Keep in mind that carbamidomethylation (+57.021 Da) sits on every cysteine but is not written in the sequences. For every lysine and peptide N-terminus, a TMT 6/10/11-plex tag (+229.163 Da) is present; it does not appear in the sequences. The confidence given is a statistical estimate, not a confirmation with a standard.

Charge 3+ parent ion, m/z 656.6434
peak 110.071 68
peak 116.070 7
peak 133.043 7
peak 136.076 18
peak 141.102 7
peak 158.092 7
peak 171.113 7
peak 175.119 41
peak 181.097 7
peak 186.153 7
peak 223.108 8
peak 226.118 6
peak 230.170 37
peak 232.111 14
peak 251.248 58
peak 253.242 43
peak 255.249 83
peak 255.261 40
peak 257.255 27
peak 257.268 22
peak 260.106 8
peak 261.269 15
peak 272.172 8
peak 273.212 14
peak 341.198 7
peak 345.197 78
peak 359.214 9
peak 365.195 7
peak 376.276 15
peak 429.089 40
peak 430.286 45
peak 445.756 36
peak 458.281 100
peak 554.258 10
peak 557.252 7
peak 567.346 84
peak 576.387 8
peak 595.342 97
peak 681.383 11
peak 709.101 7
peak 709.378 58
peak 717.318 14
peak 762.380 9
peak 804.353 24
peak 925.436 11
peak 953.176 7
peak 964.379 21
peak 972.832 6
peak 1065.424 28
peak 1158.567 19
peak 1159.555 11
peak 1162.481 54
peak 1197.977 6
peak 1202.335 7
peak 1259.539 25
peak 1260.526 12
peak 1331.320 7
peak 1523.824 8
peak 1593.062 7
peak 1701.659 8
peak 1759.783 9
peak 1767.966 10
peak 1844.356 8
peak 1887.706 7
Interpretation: DLHNPPTCSYSYER [99%]
Mods: only the fixed ones; Calculated mass: 1966.9046 Da; Error: +1.9 ppm; Share of listed intensity explained: 56%; Cleavages seen: 11 of 13; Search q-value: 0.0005; Protein match: Kynurenine/alpha-aminoadipate aminotransferase, mitochondrial (A0A3Q2FW11); Precursor neutral mass: 1966.908 Da; Order taken from the database: S11-E13
Fragment annotation: Imm-H = 110.071 | Imm-C(cam) = 133.043 | Imm-Y = 136.076 | y1-NH3 = 158.092 | y1 = 175.119 | cleaved tag = 230.170 | b1 = 345.197 | int LHN = 365.195 | a2 = 430.286 | b2 = 458.281 | y4 = 554.258 | a3 = 567.346 | b3 = 595.342 | a4 = 681.383 | b4 = 709.378 | y5 = 717.318 | y6 = 804.353 | y7 = 964.379 | y8 = 1065.424 | y9 = 1162.481 | y10 = 1259.539

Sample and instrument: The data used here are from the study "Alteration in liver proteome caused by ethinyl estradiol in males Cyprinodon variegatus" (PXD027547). The sample is from Cyprinodon variegatus. Proteins were cut into peptides with trypsin. For these measurements the instrument was LTQ Orbitrap Elite.